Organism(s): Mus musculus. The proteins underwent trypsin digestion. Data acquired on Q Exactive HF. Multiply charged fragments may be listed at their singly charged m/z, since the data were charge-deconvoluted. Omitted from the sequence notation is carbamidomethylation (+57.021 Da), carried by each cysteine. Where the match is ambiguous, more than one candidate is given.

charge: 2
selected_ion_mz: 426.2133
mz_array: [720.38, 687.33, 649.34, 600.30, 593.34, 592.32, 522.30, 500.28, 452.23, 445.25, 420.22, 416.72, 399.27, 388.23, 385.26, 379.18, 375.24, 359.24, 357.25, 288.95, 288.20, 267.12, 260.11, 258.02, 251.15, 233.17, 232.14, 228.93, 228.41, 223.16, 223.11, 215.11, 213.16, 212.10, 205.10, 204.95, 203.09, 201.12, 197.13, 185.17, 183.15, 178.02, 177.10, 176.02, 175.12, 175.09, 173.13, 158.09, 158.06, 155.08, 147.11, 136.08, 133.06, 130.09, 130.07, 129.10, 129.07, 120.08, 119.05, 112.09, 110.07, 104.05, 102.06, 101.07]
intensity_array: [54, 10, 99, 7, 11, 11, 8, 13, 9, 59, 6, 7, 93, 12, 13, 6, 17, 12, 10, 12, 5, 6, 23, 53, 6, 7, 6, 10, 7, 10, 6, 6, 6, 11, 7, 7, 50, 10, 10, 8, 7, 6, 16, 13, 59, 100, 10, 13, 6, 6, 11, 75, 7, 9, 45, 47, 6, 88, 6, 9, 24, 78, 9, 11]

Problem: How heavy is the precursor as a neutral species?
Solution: 850.412 Da, where the mass equals 2 times (m/z − 1.00728).

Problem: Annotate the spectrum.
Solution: 175.12 [y1], 232.14 [y2], 388.23 [y4], 445.25 [y5], 592.32 [y6], 649.34 [y7], 720.38 [y8], 203.09 [b2], 260.11 [b3], 158.09 [y1-NH3], 215.11 [y2-NH3], 175.09 [a2], 101.07 [AG-CO internal], 129.07 [AG internal], 177.10 [GF-CO internal], 205.10 [GF internal], 104.05 [Imm-M], 112.09 [Imm-R-NH3], 120.08 [Imm-F]

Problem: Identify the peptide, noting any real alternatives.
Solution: MAGFGGVGR - 0.99

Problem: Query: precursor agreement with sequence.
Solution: Against the calculated m/z of 426.2133, the error is +0.1 ppm.